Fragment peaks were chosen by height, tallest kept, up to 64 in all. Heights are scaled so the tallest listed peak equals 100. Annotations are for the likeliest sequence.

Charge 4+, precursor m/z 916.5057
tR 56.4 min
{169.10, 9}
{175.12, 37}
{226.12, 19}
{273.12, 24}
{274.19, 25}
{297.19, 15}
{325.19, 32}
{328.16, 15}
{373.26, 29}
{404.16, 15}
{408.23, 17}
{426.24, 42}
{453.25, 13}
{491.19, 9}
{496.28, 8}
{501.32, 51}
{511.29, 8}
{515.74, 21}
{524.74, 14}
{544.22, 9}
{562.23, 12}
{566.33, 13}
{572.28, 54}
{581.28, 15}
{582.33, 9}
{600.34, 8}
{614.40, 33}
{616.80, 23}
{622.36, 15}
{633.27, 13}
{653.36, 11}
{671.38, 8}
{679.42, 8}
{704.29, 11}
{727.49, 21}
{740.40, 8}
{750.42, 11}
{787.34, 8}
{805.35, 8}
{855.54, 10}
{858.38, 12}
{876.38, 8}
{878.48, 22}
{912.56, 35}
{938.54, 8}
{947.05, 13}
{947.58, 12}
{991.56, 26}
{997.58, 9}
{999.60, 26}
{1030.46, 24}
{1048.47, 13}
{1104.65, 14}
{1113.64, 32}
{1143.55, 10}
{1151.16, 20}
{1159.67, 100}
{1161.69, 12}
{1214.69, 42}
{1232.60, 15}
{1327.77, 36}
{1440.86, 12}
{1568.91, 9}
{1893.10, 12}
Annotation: PA internal (169.10); y1 (175.12); PAG internal (226.12); b3 (273.12); y2 (274.19); PVQ internal (325.19); y3 (373.26); b4 (404.16); TPVQ internal (426.24); PVQQ internal (453.25); b5 (491.19); y4 (501.32); b6-H2O (544.22); b6 (562.23); PVQQI internal (566.33); y5 (614.40); b7 (633.27); PVQQIL internal (679.42); y6 (727.49); b9-H2O (787.34); b9 (805.35); y7 (855.54); b10-H2O (858.38); b10 (876.38); y8 (912.56); y17-NH3++ (938.54); y17++ (947.05); y18++ (997.58); y9 (999.60); b12-H2O (1030.46); b12 (1048.47); y10 (1113.64); b13-H2O (1143.55); y22-NH3++ (1151.16); y22++ (1159.67); y11 (1214.69); b14 (1232.60); y12 (1327.77); y13 (1440.86); y14 (1568.91); y17 (1893.10)
Hits:
1. ASNMSAAATAATLALPAGVTPVQQILTNSGQLLQVVR [0.99]
Modifications: none | Precursor error: +3.0 ppm | Explained intensity: 71% | Organism: Homo sapiens | Observed mass: 3661.994 Da | Order not shown by the fragments: A1-N3, A8-T9, A11-T12, L13-A14, P16-V19, P21-Q23

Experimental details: In terms of species, the sample is from Homo sapiens. For these spectra the fragmentation method was HCD.